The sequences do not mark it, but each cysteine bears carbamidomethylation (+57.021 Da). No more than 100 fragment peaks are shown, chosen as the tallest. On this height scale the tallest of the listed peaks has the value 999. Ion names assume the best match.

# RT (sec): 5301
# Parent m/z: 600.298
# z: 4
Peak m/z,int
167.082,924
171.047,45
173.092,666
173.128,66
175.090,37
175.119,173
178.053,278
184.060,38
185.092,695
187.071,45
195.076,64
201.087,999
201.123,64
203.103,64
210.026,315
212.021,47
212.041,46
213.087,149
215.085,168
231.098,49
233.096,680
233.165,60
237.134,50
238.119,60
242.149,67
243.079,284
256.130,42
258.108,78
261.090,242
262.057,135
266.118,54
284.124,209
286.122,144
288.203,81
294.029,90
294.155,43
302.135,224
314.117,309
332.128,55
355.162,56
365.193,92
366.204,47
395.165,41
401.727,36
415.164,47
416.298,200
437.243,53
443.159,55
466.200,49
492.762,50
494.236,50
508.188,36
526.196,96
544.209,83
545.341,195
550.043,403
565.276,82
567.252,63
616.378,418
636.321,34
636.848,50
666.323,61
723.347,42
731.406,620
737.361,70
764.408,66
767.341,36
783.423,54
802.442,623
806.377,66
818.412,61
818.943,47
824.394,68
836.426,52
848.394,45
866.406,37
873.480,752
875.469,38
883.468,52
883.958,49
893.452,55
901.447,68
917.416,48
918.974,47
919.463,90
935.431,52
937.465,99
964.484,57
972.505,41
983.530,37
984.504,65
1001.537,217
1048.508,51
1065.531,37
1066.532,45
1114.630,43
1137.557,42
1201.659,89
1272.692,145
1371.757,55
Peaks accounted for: {"175.119": "y1", "288.203": "y2", "416.298": "y3", "545.341": "y4", "616.378": "y5", "731.406": "y6", "366.204": "y6 2+", "802.442": "y7", "401.727": "y7 2+", "873.480": "y8", "437.243": "y8 2+", "1001.537": "y9", "1114.630": "y10", "1201.659": "y11", "1272.692": "y12", "636.848": "y12 2+", "1371.757": "y13", "783.423": "y15 2+", "818.943": "y16 2+", "883.468": "y17 2+", "918.974": "y18 2+", "261.090": "b2", "332.128": "b3", "983.530": "y9-H2O", "984.504": "y9-NH3", "492.762": "y9-NH3 2+", "243.079": "b2-H2O", "314.117": "b3-H2O", "443.159": "b4-H2O", "544.209": "b5-H2O", "233.096": "a2", "173.092": "int(TA)", "173.128": "int(SL-CO)", "187.071": "int(AD)", "201.087": "int(AE)", "201.123": "int(SL)", "203.103": "int(ET-CO)", "213.087": "int(ET-H2O)", "231.098": "int(ET)", "237.134": "int(HV)", "242.149": "int(LQ)", "258.108": "int(EAG)", "284.124": "int(AET-H2O)", "294.155": "int(GHV)", "302.135": "int(AET)", "365.193": "int(AGHV)", "395.165": "int(EAGH)"}
Match: EMAETAEAGHVASLQAADAEKLR (99%)
Elemental formula: C99H164N30O37S
Calculated mass: 2397.1594 Da
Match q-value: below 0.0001
Protein: Uncharacterized protein (LtaPh_2209500, A0A640KGX4)
Protein positions: 1141-1163
Observed mass: 2397.163 Da

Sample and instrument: Organisms in this study: Leishmania tarentolae and Trypanosoma cruzi cruzi. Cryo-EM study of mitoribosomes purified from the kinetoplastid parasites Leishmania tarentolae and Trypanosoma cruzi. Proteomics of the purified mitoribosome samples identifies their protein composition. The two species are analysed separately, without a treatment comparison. Protein digestion was performed with trypsin. Peptides were fragmented with HCD and the spectra were recorded on Q Exactive.